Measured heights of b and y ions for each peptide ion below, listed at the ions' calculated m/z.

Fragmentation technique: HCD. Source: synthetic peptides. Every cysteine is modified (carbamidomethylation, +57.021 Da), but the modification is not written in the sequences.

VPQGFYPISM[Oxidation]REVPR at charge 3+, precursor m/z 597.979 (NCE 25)
• 175.119 (2) [y1]
• 197.128 (20) [b2]
• 272.172 (1) [y2]
• 325.187 (8) [b3]
• 328.696 (1) [y5++]
• 371.240 (2) [y3]
• 382.208 (4) [b4]
• 402.213 (2) [y6++]
• 445.729 (2) [y7++]
• 502.271 (1) [y8++]
• 529.277 (4) [b5]
• 550.798 (34) [y9++]
• 632.329 (21) [y10++]
• 692.340 (2) [b6]
• 705.864 (14) [y11++]
• 711.348 (1) [b12++]
• 734.374 (100) [y12++]
• 760.882 (2) [b13++]
• 789.393 (4) [b7]
• 798.404 (72) [y13++]
• 846.930 (17) [y14++]
• 902.477 (1) [b8]

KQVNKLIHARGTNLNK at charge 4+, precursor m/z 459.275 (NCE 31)
• 147.113 (33) [y1]
• 257.161 (6) [b2]
• 261.156 (16) [y2]
• 337.521 (18) [y9+++]
• 356.229 (21) [b3]
• 375.216 (9) [y10+++]
• 412.771 (4) [b7++]
• 412.911 (8) [y11+++]
• 437.249 (20) [y8++]
• 455.609 (4) [y12+++]
• 470.272 (6) [b4]
• 481.301 (3) [b8++]
• 487.620 (18) [b13+++]
• 488.283 (15) [y4]
• 493.623 (9) [y13+++]
• 505.778 (98) [y9++]
• 525.314 (10) [b14+++]
• 526.646 (24) [y14+++]
• 562.320 (100) [y10++]
• 563.329 (52) [b15+++]
• 569.332 (34) [y15+++]
• 589.330 (3) [y5]
• 598.367 (22) [b5]
• 618.862 (37) [y11++]
• 682.910 (9) [y12++]
• 711.451 (5) [b6]
• 730.926 (21) [b13++]
• 739.931 (12) [y13++]
• 787.468 (9) [b14++]
• 873.490 (4) [y8]

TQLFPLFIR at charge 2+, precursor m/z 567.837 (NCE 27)
• 175.119 (4) [y1]
• 230.114 (79) [b2]
• 323.208 (7) [y5++]
• 343.198 (34) [b3]
• 490.266 (3) [b4]
• 548.355 (3) [y4]
• 645.408 (88) [y5]
• 792.477 (59) [y6]
• 905.561 (100) [y7]

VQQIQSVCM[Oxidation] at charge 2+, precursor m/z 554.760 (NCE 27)
• 166.053 (56) [y1]
• 228.134 (14) [b2]
• 326.084 (100) [y2]
• 356.193 (28) [b3]
• 425.152 (8) [y3]
• 469.277 (13) [b4]
• 512.184 (19) [y4]
• 597.336 (6) [b5]
• 640.243 (9) [y5]
• 684.367 (6) [b6]
• 753.327 (3) [y6]
• 783.436 (4) [b7]
• 881.386 (2) [y7]
• 943.467 (6) [b8]

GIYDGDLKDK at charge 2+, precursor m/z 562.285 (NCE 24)
• 147.113 (4) [y1]
• 171.113 (29) [b2]
• 262.140 (6) [y2]
• 334.176 (7) [b3]
• 338.187 (1) [y6++]
• 390.235 (3) [y3]
• 395.701 (1) [y7++]
• 449.203 (6) [b4]
• 477.232 (100) [y8++]
• 503.319 (7) [y4]
• 506.225 (1) [b5]
• 533.774 (5) [y9++]
• 618.346 (2) [y5]
• 621.251 (3) [b6]
• 675.367 (25) [y6]
• 734.336 (2) [b7]
• 790.394 (32) [y7]
• 862.430 (1) [b8]
• 953.457 (60) [y8]
• 977.457 (4) [b9]

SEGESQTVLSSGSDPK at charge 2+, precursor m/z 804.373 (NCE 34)
• 147.113 (13) [y1]
• 217.082 (35) [b2]
• 244.166 (100) [y2]
• 274.103 (29) [b3]
• 359.193 (4) [y3]
• 403.146 (9) [b4]
• 446.225 (1) [y4]
• 490.178 (3) [b5]
• 503.246 (10) [y5]
• 590.278 (14) [y6]
• 677.310 (27) [y7]
• 719.284 (1) [b7]
• 790.394 (30) [y8]
• 889.463 (12) [y9]
• 990.510 (15) [y10]
• 1118.569 (3) [y11]
• 1205.601 (6) [y12]
• 1391.665 (1) [y14]